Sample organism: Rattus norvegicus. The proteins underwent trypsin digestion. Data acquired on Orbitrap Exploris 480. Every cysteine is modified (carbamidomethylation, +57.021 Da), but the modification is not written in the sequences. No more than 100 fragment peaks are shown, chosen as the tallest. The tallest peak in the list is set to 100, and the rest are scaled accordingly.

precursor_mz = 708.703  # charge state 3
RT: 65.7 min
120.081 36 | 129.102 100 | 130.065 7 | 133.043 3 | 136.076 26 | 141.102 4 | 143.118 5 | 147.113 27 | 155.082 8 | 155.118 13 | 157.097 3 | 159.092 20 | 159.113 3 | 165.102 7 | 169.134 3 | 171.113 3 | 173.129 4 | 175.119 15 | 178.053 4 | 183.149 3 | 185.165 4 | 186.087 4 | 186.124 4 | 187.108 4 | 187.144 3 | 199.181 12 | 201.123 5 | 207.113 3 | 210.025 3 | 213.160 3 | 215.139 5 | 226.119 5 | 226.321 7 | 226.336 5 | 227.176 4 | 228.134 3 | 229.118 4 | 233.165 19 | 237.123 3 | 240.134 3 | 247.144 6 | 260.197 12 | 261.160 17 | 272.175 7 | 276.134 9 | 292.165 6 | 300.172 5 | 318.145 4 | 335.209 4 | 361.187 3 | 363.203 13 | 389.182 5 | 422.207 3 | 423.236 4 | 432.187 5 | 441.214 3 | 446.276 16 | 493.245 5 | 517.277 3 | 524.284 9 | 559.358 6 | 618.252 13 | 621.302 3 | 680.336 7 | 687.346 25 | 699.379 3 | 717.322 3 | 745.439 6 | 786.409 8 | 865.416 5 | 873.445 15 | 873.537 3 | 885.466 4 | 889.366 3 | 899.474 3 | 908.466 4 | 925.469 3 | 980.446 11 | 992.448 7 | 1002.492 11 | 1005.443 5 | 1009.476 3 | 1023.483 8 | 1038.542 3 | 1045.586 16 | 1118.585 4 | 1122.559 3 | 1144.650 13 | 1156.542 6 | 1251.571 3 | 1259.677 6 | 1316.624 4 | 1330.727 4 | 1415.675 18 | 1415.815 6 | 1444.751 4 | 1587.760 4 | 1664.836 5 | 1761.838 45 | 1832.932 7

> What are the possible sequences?
KYAPGYNADVGDKWIWLK
Confidence: confident

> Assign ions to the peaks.
129.102 y1-H2O
136.076 immonium Y
147.113 y1
159.092 immonium W
226.119 int APG
260.197 y2
292.165 b2
318.145 int PGY
335.209 a3
363.203 b3
389.182 b7-NH3++
432.187 int PGYN
446.276 y3
517.277 b5
559.358 y4
618.252 int PGYNAD
680.336 b6
745.439 y5
865.416 b8
873.537 y6
908.466 y16-NH3++
980.446 b9
1045.586 y8
1144.650 y9
1251.571 b12
1259.677 y10
1330.727 y11
1444.751 y12
1664.836 y14
1832.932 y16
Probable second peptide in the scan: LFFQPYQAGMSK, charge 2, m/z 708.85; its peaks: b2 261.160, y4 422.207, y5 493.245, y6 621.302, y9 1009.476, y10 1156.542